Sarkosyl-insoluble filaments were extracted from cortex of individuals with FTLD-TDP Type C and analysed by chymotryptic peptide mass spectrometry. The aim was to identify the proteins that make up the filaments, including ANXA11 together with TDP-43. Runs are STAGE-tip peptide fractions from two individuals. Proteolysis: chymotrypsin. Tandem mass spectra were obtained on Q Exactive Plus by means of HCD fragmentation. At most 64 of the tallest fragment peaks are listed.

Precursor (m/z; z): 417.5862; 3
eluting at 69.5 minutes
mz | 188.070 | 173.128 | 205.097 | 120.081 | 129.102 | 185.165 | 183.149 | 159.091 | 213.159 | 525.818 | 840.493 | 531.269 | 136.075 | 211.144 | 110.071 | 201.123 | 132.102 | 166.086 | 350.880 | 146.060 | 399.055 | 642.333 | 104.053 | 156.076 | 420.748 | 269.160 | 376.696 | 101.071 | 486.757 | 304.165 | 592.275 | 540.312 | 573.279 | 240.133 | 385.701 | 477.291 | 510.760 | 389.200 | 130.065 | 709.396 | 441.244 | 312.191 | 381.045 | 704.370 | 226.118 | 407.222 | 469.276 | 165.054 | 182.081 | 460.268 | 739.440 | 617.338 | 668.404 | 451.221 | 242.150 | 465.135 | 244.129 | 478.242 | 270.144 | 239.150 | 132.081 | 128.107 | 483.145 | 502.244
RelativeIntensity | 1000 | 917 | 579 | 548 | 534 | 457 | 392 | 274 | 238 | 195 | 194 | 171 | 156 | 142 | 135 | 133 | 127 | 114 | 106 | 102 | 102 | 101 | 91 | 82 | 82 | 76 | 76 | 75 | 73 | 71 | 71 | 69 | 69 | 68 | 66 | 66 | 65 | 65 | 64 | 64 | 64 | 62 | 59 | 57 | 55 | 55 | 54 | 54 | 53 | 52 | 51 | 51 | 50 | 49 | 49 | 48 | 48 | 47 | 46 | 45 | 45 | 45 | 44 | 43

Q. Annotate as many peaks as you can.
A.
110.071 Imm-H
132.102 y1
173.128 a2
201.123 b2
269.160 y2
312.191 internal PIT
350.880 y10^3+
420.748 y8^2+
441.244 y4
477.291 y9^2+
525.818 y10^2+
540.312 y5
668.404 y6
739.440 y7
840.493 y8

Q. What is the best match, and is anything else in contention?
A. SLPITAKVATHL
Reliability: 99%